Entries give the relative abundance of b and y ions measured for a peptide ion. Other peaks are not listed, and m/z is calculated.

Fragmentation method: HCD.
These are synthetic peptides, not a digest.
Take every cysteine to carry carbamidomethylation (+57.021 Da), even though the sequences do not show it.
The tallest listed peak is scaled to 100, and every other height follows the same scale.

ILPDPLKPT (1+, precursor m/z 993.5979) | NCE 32
880.5139;9 "y(8)", 874.5397;10 "b(8)", 777.4869;21 "b(7)", 767.4298;54 "y(7)", 670.3770;3 "y(6)"
649.3920;20 "b(6)", 555.3501;100 "y(5)", 536.3079;31 "b(5)", 458.2973;3 "y(4)", 439.2551;5 "b(4)"
345.2133;47 "y(3)", 324.2282;8 "b(3)", 227.1754;23 "b(2)", 217.1183;17 "y(2)"

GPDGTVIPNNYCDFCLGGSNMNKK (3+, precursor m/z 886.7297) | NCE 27
1530.6498;4 "y(13)", 1403.5896;1 "b(13)", 1370.6191;3 "y(12)", 1255.5922;3 "y(11)", 1252.5538;3 "y(22)^2+"
1195.0403;3 "y(21)^2+", 1166.5295;3 "y(20)^2+", 1116.0057;9 "y(19)^2+", 1108.5238;5 "y(10)", 1066.4716;39 "y(18)^2+"
1009.9295;100 "y(17)^2+", 965.4687;4 "b(10)", 961.4031;3 "y(16)^2+", 948.4931;7 "y(9)", 904.3817;4 "y(15)^2+"
847.3602;2 "y(14)^2+", 835.4091;17 "y(8)", 778.3876;5 "y(7)", 765.8286;2 "y(13)^2+", 721.3661;2 "y(6)"
640.3301;15 "b(7)", 634.3341;1 "y(5)", 628.2997;3 "y(11)^2+", 554.7655;2 "y(10)^2+", 527.2460;10 "b(6)"
474.7502;1 "y(9)^2+", 428.1776;5 "b(5)", 418.2082;2 "y(8)^2+", 389.2507;2 "y(3)", 327.1299;4 "b(4)"
275.2078;1 "y(2)", 270.1085;11 "b(3)", 155.0815;4 "b(2)", 147.1128;3 "y(1)"

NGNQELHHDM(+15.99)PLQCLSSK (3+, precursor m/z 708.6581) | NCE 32
1331.6083;10 "y(11)", 1194.5493;8 "y(10)", 1079.5223;10 "y(9)", 1005.4620;13 "y(17)^2+", 976.9513;10 "y(16)^2+"
932.4870;100 "y(8)", 919.9298;10 "y(15)^2+", 855.9005;33 "y(14)^2+", 835.4342;10 "y(7)", 791.3793;46 "y(13)^2+"
765.8413;8 "b(13)^2+", 734.8372;69 "y(12)^2+", 722.3502;33 "y(6)", 701.8121;8 "b(12)^2+", 666.3077;44 "y(11)^2+"
596.7437;23 "b(10)^2+", 594.2916;41 "y(5)", 523.2260;8 "b(9)^2+", 466.7471;38 "y(8)^2+", 434.2609;8 "y(4)"
321.1768;38 "y(3)", 286.1146;23 "b(3)", 234.1448;31 "y(2)", 172.0717;36 "b(2)", 147.1128;23 "y(1)"

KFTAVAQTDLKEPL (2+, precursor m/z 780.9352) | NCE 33
1332.7158;4 "b(12)", 1203.6732;2 "b(11)", 1075.5782;6 "b(10)", 1014.5466;1 "y(9)", 962.4942;8 "b(9)"
847.4672;2 "b(8)", 746.4196;3 "b(7)", 666.8615;5 "b(12)^2+", 618.3610;4 "b(6)", 599.3763;1 "y(5)"
547.3239;9 "b(5)", 486.2922;3 "y(4)", 448.2554;4 "b(4)", 377.2183;3 "b(3)", 358.1973;2 "y(3)"
276.1707;7 "b(2)", 229.1547;100 "y(2)", 132.1019;10 "y(1)"

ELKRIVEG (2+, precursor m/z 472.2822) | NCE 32
868.5251;3 "b(7)", 814.5145;10 "y(7)", 739.4825;28 "b(6)", 701.4304;100 "y(6)", 640.4141;17 "b(5)"
573.3355;47 "y(5)", 527.3300;14 "b(4)", 434.7662;10 "b(7)^2+", 407.7609;38 "y(7)^2+", 370.2449;8 "b(6)^2+"
351.2189;15 "y(6)^2+", 304.1503;8 "y(3)", 243.1339;5 "b(2)", 205.0819;22 "y(2)"

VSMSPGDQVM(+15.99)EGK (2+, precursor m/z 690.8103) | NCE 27
1281.5449;6 "y(12)", 1194.5129;11 "y(11)", 1177.4863;2 "b(11)", 1063.4724;28 "y(10)", 1048.4438;6 "b(10)"
976.4404;100 "y(9)", 879.3876;11 "y(8)", 822.3662;3 "y(7)", 802.3400;1 "b(8)", 707.3392;6 "y(6)"
641.2761;13 "y(12)^2+", 597.7601;15 "y(11)^2+", 579.2807;3 "y(5)", 532.2399;31 "y(10)^2+", 502.2330;1 "b(5)"
488.7238;79 "y(9)^2+", 480.2122;7 "y(4)", 405.1802;18 "b(4)", 333.1768;7 "y(3)", 318.1482;5 "b(3)"
204.1343;10 "y(2)", 187.1077;16 "b(2)", 147.1128;2 "y(1)"

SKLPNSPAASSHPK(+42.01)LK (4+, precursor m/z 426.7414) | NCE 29
980.5524;17 "y(9)", 909.5153;22 "y(8)", 838.4781;19 "y(7)", 751.4461;18 "y(6)", 664.4141;14 "y(5)"
627.3461;10 "b(6)", 582.8222;12 "y(11)^2+", 540.3140;22 "b(5)", 539.3062;65 "y(10)^2+", 527.3552;100 "y(4)"
490.7798;58 "y(9)^2+", 459.2491;4 "y(13)^3+", 455.2613;55 "y(8)^2+", 430.3024;11 "y(3)", 426.2711;60 "b(4)"
419.7427;22 "y(7)^2+", 376.2267;4 "y(6)^2+", 359.8732;56 "y(10)^3+", 332.7107;15 "y(5)^2+", 329.2183;27 "b(3)"
314.1767;13 "b(6)^2+", 270.6606;5 "b(5)^2+", 264.1812;19 "y(4)^2+", 260.1969;9 "y(2)", 216.1343;27 "b(2)"
147.1128;31 "y(1)"

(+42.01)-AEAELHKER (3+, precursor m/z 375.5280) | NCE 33
882.4792;2 "y(7)", 811.4421;18 "y(6)", 682.3995;40 "y(5)", 569.3154;96 "y(4)", 506.2645;15 "y(8)^2+"
441.7432;38 "y(7)^2+", 432.2565;100 "y(3)", 411.2112;3 "b(7)^2+", 406.2247;18 "y(6)^2+", 341.7034;45 "y(5)^2+"
304.1616;42 "y(2)", 285.1613;97 "y(4)^2+", 243.0975;5 "b(2)", 175.1190;52 "y(1)"

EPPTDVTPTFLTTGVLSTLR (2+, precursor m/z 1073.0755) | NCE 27
1919.0485;6 "y(18)", 1720.9480;3 "y(16)", 1605.9210;8 "y(15)", 1506.8527;38 "y(14)", 1405.8049;100 "y(13)"
1308.7522;4 "y(12)", 1207.7045;6 "y(11)", 1198.5990;2 "b(11)", 1060.6361;14 "y(10)", 1008.5543;12 "y(19)^2+"
960.0278;9 "y(18)^2+", 947.5520;18 "y(9)", 846.5043;8 "y(8)", 753.9299;9 "y(14)^2+", 745.4567;8 "y(7)"
740.3461;14 "b(7)", 703.4061;6 "y(13)^2+", 639.2985;12 "b(6)", 589.3668;10 "y(5)", 476.2827;7 "y(4)"
389.2507;2 "y(3)", 288.2030;2 "y(2)", 227.1026;4 "b(2)", 175.1190;4 "y(1)"

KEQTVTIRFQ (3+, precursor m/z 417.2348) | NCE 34
763.4461;2 "y(6)", 664.3777;100 "y(5)", 586.3195;6 "b(5)", 563.3300;32 "y(4)", 487.2511;31 "b(4)"
478.7798;2 "b(8)^2+", 450.2459;23 "y(3)", 386.2034;8 "b(3)", 294.1448;10 "y(2)", 258.1448;9 "b(2)"
147.0764;22 "y(1)"

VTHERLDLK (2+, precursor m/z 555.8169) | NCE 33
1011.5582;10 "y(8)", 964.5211;24 "b(8)", 910.5105;33 "y(7)", 851.4370;100 "b(7)", 773.4516;26 "y(6)"
736.4100;3 "b(6)", 644.4090;10 "y(5)", 623.3260;7 "b(5)", 506.2827;41 "y(8)^2+", 488.3079;2 "y(4)"
482.7642;5 "b(8)^2+", 467.2249;3 "b(4)", 455.7589;51 "y(7)^2+", 426.2221;23 "b(7)^2+", 375.2238;3 "y(3)"
338.1823;6 "b(3)", 260.1969;78 "y(2)", 201.1234;10 "b(2)", 147.1128;57 "y(1)"